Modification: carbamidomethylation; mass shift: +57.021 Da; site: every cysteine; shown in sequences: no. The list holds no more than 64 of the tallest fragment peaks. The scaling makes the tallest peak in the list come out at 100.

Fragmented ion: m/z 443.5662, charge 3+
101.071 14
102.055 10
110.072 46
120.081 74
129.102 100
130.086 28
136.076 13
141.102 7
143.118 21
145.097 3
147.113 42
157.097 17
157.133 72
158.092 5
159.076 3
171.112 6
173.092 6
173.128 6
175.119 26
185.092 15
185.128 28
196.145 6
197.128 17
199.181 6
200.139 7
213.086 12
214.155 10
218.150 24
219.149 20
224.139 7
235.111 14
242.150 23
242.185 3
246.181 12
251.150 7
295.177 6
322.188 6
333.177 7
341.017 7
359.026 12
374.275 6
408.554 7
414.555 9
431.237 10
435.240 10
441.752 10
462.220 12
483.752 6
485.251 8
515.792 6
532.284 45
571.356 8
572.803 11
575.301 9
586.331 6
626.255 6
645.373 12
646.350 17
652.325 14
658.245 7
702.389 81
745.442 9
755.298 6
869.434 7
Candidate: SPDFHEEIKVK
How sure: 99%
Next best: none close
Mods: none
Monoisotopic mass: 1327.6772 Da
Error: -0.3 ppm
Explained intensity: 38%
Backbone bonds with an ion: 7 of 10
Taxon: Homo sapiens
Annotated peaks: immonium E = 102.06, immonium H = 110.07, immonium F = 120.08, y1-H2O = 129.10, y1-NH3 = 130.09, y1 = 147.11, a2 = 157.10, b2 = 185.09, y2 = 246.18, y3 = 374.28, y10³⁺ = 414.56, y7²⁺ = 441.75, y9²⁺ = 572.80, PDFHE internal = 626.26, y6 = 745.44, PDFHEE internal = 755.30

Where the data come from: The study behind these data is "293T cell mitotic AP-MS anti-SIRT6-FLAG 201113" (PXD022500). Material from Homo sapiens was analysed. Sample conditions: strain: HEK293T; material: cells; treatment: paclitaxel (mitotic arrest); time: mitosis; medium: DMEM with 10% fetal bovine serum; extract: anti-FLAG immunoprecipitation, in-gel digest. Proteins were cut into peptides with trypsin. MS instrument: Q Exactive HF | fragmentation: HCD.